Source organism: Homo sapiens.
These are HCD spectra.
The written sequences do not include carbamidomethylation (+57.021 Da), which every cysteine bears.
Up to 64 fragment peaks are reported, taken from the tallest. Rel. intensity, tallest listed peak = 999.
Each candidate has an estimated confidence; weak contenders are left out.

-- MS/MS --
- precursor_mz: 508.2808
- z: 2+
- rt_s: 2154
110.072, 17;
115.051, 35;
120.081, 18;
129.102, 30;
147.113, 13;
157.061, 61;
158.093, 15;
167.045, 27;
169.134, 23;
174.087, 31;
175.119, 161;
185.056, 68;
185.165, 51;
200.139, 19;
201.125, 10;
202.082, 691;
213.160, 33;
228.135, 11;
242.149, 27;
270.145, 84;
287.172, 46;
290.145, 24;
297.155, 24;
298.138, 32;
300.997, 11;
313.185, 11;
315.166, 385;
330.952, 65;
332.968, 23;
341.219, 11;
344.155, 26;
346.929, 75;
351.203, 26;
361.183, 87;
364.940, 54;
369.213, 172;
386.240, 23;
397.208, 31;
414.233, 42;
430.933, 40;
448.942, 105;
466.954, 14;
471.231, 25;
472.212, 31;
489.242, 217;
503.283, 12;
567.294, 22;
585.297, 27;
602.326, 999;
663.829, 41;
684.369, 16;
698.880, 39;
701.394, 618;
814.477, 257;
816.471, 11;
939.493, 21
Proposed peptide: SNLVLQADR 0.99
Calculated monoisotopic mass: 1014.5458 Da; Error: +1.2 ppm; Matched intensity: 80%; From protein: U5 small nuclear ribonucleoprotein 200 kDa helicase (SNRNP200, O75643); Protein positions: 17-25; Neutral mass: 1014.547 Da
Assigned peaks: 158.093 (y1-NH3); 174.087 (a2); 175.119 (y1); 185.056 (b2-NH3); 185.165 (internal-LV-CO); 200.139 (internal-NL-CO); 202.082 (b2); 213.160 (internal-LV); 228.135 (internal-NL); 242.149 (internal-LQ); 287.172 (a3); 290.145 (y2); 297.155 (b3-H2O); 298.138 (b3-NH3); 313.185 (internal-LQA); 315.166 (b3); 341.219 (internal-VLQ); 344.155 (y3-NH3); 351.203 (y6^2); 361.183 (y3); 386.240 (a4); 397.208 (b4-NH3); 414.233 (b4); 471.231 (y4-H2O); 472.212 (y4-NH3); 489.242 (y4); 585.297 (y5-NH3); 602.326 (y5); 684.369 (y6-NH3); 701.394 (y6); 814.477 (y7)